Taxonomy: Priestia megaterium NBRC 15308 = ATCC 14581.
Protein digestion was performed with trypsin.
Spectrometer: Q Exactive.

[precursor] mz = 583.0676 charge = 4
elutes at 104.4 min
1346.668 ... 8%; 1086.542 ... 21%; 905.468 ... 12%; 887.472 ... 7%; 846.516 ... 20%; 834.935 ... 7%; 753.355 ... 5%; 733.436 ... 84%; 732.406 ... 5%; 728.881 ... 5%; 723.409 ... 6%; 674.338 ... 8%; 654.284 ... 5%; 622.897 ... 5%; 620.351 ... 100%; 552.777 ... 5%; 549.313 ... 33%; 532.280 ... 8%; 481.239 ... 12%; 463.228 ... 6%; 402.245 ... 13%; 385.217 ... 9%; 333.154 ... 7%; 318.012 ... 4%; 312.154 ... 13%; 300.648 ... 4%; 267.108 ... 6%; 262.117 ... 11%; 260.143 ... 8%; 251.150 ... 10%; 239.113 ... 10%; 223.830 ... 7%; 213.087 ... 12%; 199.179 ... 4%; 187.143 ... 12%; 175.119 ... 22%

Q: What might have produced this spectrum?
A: [-17.0265]-QAMKPDVIHTLEHLLAFNIR
ID confidence: confident

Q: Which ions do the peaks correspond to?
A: 175.119 [y1] | 213.087 [int PD] | 239.113 [int HT] | 251.150 [int IH] | 260.143 [int MK] | 262.117 [int FN] | 267.108 [int EH] | 312.154 [int PDV] | 333.154 [int AFN] | 385.217 [y3-NH3] | 402.245 [y3] | 481.239 [int HTLE] | 532.280 [y4-NH3] | 549.313 [y4] | 552.777 [b10²⁺] | 620.351 [y5] | 654.284 [b6] | 723.409 [y12-H2O²⁺] | 732.406 [y12²⁺] | 733.436 [y6] | 753.355 [b7] | 846.516 [y7] | 887.472 [y15-NH3²⁺] | 1086.542 [b10-H2O] | 1346.668 [b12]

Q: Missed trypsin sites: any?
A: None were missed.

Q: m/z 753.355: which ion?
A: What appears at m/z 753.355 is b7, namely the first 7 residues (QAMKPDV), charge 1+.

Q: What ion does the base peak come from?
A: The peak at m/z 620.351 comes from y5, that is, the last 5 residues (AFNIR), charge 1+.